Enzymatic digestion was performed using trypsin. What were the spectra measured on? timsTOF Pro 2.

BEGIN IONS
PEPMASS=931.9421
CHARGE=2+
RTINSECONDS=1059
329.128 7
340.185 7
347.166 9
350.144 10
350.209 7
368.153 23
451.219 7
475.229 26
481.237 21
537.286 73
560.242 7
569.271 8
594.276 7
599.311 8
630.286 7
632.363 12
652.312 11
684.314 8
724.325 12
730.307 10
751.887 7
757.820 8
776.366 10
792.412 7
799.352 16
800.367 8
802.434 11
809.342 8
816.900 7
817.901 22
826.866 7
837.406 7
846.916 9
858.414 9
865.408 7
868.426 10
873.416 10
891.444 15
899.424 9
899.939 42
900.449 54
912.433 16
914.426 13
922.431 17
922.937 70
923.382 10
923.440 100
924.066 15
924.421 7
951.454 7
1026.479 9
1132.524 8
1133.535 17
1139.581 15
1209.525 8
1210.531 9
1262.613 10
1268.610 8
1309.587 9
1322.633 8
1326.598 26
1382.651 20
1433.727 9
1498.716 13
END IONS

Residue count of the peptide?
A total of 15 residues.

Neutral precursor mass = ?
First m/z − 1.00728, then × 2: 1861.870 Da.

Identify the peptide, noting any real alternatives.
ETHLNELNIM[Oxidation]DPQHR (confidence 99%)

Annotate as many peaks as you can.
923.440,precursor-NH3 2+
537.286,y4
922.937,precursor-H2O 2+
899.939,precursor-CH4SO 2+
1326.598,b11
368.153,b3
481.237,b4
1382.651,y11
912.433,y7
799.352,y6
1139.581,y9
724.325,b6
652.312,y5
350.144,b3-H2O
776.366,b13 2+
1309.587,b11-NH3
858.414,y14-H2O 2+
1026.479,y8
1268.610,y10
816.900,y13 2+
951.454,b8
837.406,b7

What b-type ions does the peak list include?
b3, b4, b6, b7, b8, b11 and b13.

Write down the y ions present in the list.
y4, y5, y6, y7, y8, y9, y10, y11 and y13.